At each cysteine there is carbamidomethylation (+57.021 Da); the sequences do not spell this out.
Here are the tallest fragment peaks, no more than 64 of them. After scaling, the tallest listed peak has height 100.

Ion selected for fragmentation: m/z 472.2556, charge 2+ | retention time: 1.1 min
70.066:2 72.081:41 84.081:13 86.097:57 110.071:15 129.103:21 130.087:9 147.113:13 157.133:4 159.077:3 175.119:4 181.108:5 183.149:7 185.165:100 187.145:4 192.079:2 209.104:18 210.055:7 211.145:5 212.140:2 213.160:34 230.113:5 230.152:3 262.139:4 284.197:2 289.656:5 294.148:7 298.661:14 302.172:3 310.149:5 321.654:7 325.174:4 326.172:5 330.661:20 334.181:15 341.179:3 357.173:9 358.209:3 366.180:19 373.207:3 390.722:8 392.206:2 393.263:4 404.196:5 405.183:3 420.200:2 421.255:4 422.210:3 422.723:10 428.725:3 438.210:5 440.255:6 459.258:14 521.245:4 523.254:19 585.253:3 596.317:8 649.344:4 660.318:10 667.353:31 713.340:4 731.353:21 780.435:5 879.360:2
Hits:
1. VIAHTQM(+15.99)K | 0.99
Molecular formula: C40H70N12O12S; Theoretical neutral mass: 942.4957 Da; Matched intensity: 87%; Bond coverage: 7 of 7; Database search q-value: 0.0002; Source protein: Large ribosomal subunit protein uL3 (rpl-3, P50880); Location: 162-169; Observed mass: 942.497 Da
Assignments:
immonium V: 72.081
immonium K-NH3: 84.081
immonium L/I: 86.097
immonium H: 110.071
y1-H2O+: 129.103
y1-NH3+: 130.087
y1+: 147.113
internal AH-CO: 181.108
a2+: 185.165
internal AH: 209.104
b2+: 213.160
internal TQ: 230.113
y2-CH4SO+: 230.152
b3+: 284.197
y2+: 294.148
y5-CH4SO++: 298.661
internal AHT: 310.149
y5-H2O++: 321.654
y5++: 330.661
y6-CH4SO++: 334.181
y6-H2O++: 357.173
y3-CH4SO+: 358.209
y6++: 366.180
y7-CH4SO++: 390.722
a4+: 393.263
y3-H2O+: 404.196
y3-NH3+: 405.183
b4+: 421.255
y3+: 422.210
y7++: 422.723
internal AHTQ: 438.210
parent-CH4SO++: 440.255
y4-CH4SO+: 459.258
y4+: 523.254
y5-CH4SO+: 596.317
y5+: 660.318
y6-CH4SO+: 667.353
y6-H2O+: 713.340
y6+: 731.353
y7-CH4SO+: 780.435

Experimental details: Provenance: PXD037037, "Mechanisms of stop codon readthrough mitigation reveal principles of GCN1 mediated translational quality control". Organisms in this study: Caenorhabditis elegans and Homo sapiens. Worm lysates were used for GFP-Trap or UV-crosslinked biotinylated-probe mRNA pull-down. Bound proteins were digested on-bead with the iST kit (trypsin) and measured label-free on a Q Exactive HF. Protein cleavage by trypsin. Acquired on Q Exactive HF with HCD.